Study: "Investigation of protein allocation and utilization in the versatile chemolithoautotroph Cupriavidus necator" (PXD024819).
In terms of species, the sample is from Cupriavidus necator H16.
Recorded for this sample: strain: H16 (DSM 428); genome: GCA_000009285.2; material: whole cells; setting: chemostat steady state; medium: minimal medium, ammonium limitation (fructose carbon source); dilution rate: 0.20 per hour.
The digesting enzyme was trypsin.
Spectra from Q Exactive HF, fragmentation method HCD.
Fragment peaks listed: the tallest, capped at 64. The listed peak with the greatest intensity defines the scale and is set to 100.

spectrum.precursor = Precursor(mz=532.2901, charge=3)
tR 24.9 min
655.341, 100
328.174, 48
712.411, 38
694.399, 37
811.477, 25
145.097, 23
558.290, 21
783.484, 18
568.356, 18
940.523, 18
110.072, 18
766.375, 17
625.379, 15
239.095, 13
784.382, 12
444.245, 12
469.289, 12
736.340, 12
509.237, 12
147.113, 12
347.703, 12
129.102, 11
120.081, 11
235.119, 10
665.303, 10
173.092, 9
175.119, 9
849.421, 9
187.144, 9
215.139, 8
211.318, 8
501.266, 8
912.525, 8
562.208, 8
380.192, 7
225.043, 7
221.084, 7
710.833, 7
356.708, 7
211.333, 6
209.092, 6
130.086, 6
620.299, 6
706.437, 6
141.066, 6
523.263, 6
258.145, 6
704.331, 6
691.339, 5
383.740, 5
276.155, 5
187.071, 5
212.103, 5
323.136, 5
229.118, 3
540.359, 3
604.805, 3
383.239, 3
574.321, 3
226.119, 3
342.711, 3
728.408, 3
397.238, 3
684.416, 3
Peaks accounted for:
ion	m/z
y1-18	129.102
y1-17	130.086
y1	147.113
internal PGG	212.103
internal GPA	226.119
internal VE	229.118
y2-18	258.145
y2	276.155
y7^2	328.174
b8-18^2	347.703
b8^2	356.708
internal PGGPA	380.192
b9-18^2	397.238
y4	444.245
b5	469.289
y5	501.266
internal PGGPAE	509.237
a6	540.359
y6	558.290
b6	568.356
b7	625.379
y7	655.341
a8	684.416
b8-18	694.399
b8	712.411
y8-18	766.375
a9	783.484
y8	784.382
b9	811.477
a10	912.525
b10	940.523
Matches: {"ARGALVGSVEPGGPAEK": "99%"}
Calculated monoisotopic mass: 1593.8475 Da
Precursor error: +0.6 ppm
Intensity explained: 66%
From protein: Probable periplasmic serine endoprotease DegP-like (H16_A2560, Q0K8M8)
Residues: 303-319
Taxon: Cupriavidus necator